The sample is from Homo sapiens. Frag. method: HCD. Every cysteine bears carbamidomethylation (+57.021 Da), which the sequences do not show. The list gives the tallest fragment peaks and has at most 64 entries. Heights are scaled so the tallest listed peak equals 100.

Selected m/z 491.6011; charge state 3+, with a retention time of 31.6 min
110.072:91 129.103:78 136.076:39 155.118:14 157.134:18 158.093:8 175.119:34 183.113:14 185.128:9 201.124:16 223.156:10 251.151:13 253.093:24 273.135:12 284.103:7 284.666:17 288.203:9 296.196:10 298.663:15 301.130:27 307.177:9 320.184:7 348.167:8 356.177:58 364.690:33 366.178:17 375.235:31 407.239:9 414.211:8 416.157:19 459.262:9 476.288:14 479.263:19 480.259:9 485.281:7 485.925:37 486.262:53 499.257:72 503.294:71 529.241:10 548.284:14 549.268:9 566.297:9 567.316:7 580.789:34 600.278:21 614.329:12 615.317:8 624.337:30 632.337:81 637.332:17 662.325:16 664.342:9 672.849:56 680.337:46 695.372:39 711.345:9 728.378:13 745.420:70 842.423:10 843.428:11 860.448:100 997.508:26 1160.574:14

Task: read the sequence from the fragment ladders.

The precursor m/z of 491.6011 at charge 3+ translates to a neutral mass of 1471.781 Da.

y ladder, starting at 19.018 for water plus a proton, read from the C-terminus:
y1 175.119: +156.101 = R
y2 288.203: +113.084 = L/I
y3 375.235: +87.032 = S
y4 503.294: +128.059 = Q
y5 632.337: +129.043 = E
y6 745.420: +113.083 = L/I
y7 860.448: +115.028 = D
y8 997.508: +137.060 = H
y9 1160.574: +163.066 = Y
Whole peptide (MH+) minus the last y ion: 312.21 = a gap consistent with R + R

b ladder, starting at 1.007 for a proton, read from the N-terminus:
b? 476.288: +475.281 = residues not identified by this step
b? 728.378: +252.090 = perhaps D + H (order unknown)

Together the steps give {312.21}YHDLEQSLR, with each open stretch written as its mass. Read L as L or I.

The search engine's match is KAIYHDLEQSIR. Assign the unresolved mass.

KAI weighs 312.216, for the gap of 312.21.
Peptide mass: 1471.778 Da (calculated).

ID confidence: 99%
Identified fragments: y(7) at 860.448 | imm. H at 110.072 | y(5) at 632.337 | y(8)++ at 499.257 | y(4) at 503.294 | y(6) at 745.420 | b(6)-NH3++ at 356.177 | y(11)++ at 672.849 | precursor-NH3+++ M+1 at 486.262 | imm. Y at 136.076 | precursor-NH3+++ at 485.925 | y(1) at 175.119 | y(9)++ at 580.789 | b(6)++ at 364.690 | y(3) at 375.235 | int. YH at 301.130 | y(8) at 997.508 | int. HD at 253.093 | int. YHD at 416.157 | int. AI-CO at 157.134 | int. HDL at 366.178 | y(10)++ at 637.332 | int. SI at 201.124 | b(5)-NH3++ at 298.663 | b(2)-NH3 at 183.113 | y(9) at 1160.574 | b(4) at 476.288 | b(6) at 728.378 | y(5)-H2O at 614.329 | int. YH-CO at 273.135 | y(7)-NH3 at 843.428 | int. IYHD at 529.241 | b(3)-NH3 at 296.196 | y(11)-NH3++ at 664.342 | b(5)++ at 307.177 | b(4)-NH3 at 459.262 | int. AI at 185.128 | y(2) at 288.203 | b(6)-NH3 at 711.345 | int. IYH at 414.211 | y(1)-NH3 at 158.093 | y(4)-H2O at 485.281